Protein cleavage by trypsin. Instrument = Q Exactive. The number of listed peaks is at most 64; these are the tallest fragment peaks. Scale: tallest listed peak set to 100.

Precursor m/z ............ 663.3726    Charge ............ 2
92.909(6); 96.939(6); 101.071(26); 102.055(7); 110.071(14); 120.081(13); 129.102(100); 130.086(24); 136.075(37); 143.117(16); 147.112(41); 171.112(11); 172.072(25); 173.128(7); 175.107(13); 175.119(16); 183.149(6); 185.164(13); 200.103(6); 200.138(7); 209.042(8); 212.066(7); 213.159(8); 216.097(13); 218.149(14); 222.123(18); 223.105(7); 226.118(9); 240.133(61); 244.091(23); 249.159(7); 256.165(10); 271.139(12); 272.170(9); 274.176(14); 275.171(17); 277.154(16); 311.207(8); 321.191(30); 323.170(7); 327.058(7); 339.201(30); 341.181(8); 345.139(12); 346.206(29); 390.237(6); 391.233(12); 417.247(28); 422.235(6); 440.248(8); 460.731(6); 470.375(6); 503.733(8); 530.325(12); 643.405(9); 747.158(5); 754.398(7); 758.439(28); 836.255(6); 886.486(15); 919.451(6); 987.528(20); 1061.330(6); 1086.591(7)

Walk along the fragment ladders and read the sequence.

The precursor at m/z 663.3726 with charge 2+ has a neutral mass of 1324.731 Da.

From a start of water plus a proton (19.018), the y ions read from the C-terminal end:
y1 147.112: +128.094 = K
y2 218.149: +71.037 = A
y3 275.171: +57.022 = G
y4 346.206: +71.035 = A
y5 417.247: +71.041 = A
y6 530.325: +113.078 = L/I
y7 643.405: +113.080 = L/I
y8 758.439: +115.034 = D
y9 886.486: +128.047 = Q
y10 987.528: +101.042 = T
y11 1086.591: +99.063 = V
Intact peptide (MH+) less the final y ion: 239.15 = a gap that this step does not resolve

Series: b; read from: N-terminus; start: a proton (1.007):
b ion 240.133: +239.126 = a gap that this step does not resolve
b ion 339.201: +99.068 = V
b ion 440.248: +101.047 = T

Putting the steps together: (239.126 Da)VTQDLLAAGAK. This is not a full sequence. L is written for L/I.

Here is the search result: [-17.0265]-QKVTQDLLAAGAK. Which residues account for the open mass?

239.126: [-17.0265]-QK, 239.127 by calculation
Its calculated mass is 1324.735 Da, and the precursor gives 1324.731.

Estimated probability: 0.99
Fragment matches: y1 = 147.112, y2 = 218.149, y3 = 275.171, y4 = 346.206, y5 = 417.247, y6 = 530.325, y7 = 643.405, y8 = 758.439, y9 = 886.486, y10 = 987.528, y11 = 1086.591, b2 = 240.133, b3 = 339.201, b4 = 440.248, y1-H2O = 129.102, y1-NH3 = 130.086, y2-H2O = 200.138, b2-H2O = 222.123, b2-NH3 = 223.105, b3-H2O = 321.191, b4-H2O = 422.235, a3 = 311.207, internal AAG = 200.103, internal QD-CO = 216.097, internal QD = 244.091, internal LAA = 256.165, internal AAGA = 271.139, internal TQD = 345.139, Q immonium = 101.071